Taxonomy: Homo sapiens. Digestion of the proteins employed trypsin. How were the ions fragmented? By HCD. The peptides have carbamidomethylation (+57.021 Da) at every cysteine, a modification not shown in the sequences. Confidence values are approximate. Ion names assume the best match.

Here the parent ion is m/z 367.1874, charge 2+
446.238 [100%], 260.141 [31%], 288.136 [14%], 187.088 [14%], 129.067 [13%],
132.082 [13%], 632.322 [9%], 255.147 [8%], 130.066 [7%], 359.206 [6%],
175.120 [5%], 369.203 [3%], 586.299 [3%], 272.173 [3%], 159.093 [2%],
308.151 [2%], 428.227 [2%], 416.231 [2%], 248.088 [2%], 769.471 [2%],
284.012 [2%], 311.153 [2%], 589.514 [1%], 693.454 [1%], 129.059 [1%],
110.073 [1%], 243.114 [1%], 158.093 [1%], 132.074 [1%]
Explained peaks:
| m/z | ion |
|---|---|
| 446.24 | y4+ |
| 260.14 | a2+ |
| 288.14 | b2+ |
| 632.32 | y5+ |
| 255.15 | y2-NH3+ |
| 359.21 | y3+ |
| 175.12 | y1+ |
| 272.17 | y2+ |
| 159.09 | W immonium |
| 308.15 | y5-NH3++ |
| 428.23 | y4-H2O+ |
| 158.09 | y1-NH3+ |
Best candidate: TWSSPR [confident, 99%]
Backbone bonds with an ion: 5 of 5
Neutral mass: 732.360 Da
Residues whose order the peaks leave open: none